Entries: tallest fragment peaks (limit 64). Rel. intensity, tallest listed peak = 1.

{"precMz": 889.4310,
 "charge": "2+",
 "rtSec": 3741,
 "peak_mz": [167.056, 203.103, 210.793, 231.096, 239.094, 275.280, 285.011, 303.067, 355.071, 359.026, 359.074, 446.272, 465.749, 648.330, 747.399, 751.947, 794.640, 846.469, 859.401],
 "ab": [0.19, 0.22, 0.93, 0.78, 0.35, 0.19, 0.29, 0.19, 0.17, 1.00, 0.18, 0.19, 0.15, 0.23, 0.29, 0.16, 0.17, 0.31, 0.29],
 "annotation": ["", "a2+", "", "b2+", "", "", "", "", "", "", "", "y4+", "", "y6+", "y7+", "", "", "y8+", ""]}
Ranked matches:
- TEVSSADNQVVSDSIAR [good]
PTMs: none
Molecular formula: C71H120N22O31
Precursor mass error: -0.9 ppm
Share of listed intensity explained: 32%
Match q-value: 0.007
Residues whose order the peaks leave open: T1-E2, V3-Q9, S12-D13, S14-R17

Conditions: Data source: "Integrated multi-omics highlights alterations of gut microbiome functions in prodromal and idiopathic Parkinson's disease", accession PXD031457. The digesting enzyme was trypsin. Acquisition was done on Q Exactive HF.